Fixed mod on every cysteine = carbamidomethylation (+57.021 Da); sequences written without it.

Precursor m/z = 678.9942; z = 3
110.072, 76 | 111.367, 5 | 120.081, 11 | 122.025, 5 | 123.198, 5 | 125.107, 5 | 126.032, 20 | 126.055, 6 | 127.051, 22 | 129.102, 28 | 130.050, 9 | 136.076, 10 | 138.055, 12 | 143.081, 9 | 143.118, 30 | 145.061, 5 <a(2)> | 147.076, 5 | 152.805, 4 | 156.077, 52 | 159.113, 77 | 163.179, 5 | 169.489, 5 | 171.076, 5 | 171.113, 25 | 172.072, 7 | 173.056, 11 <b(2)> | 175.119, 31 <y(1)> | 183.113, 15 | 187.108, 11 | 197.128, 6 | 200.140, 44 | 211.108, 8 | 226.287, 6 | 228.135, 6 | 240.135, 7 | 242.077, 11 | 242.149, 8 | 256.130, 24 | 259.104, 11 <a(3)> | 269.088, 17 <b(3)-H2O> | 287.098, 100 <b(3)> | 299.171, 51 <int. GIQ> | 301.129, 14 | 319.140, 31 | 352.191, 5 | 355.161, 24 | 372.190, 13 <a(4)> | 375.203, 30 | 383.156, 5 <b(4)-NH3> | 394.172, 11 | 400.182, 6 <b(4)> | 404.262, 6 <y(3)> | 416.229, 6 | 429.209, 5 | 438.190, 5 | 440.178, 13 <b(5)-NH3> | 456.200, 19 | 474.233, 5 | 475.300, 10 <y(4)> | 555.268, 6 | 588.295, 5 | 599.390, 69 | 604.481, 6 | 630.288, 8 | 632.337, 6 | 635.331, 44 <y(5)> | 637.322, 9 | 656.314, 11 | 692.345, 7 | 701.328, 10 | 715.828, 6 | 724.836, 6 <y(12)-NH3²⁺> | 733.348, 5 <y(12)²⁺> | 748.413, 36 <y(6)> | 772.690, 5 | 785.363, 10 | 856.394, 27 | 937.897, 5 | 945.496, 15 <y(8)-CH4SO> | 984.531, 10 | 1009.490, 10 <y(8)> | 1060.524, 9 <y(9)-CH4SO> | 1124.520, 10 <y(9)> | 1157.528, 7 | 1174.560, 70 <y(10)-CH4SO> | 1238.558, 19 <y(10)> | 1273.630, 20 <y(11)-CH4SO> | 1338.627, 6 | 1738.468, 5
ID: N[Deamidated]GNIGIQVNDNM[Oxidation]ICATKR - favoured, 70%; else NGN[Deamidated]IGIQVNDNM[Oxidation]ICATKR - outside chance, 25%
The site of the modification is ambiguous.

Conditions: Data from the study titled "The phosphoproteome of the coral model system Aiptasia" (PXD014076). The sample material stems from Exaiptasia diaphana. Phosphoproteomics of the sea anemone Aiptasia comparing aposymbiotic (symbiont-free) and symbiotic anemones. Sample details: material: whole anemones; extract: TiO2 phosphopeptide enrichment after high pH fractionation. The proteins were cleaved with trypsin. Fragment peaks have been charge-reduced to 1+ wherever their charge could be determined.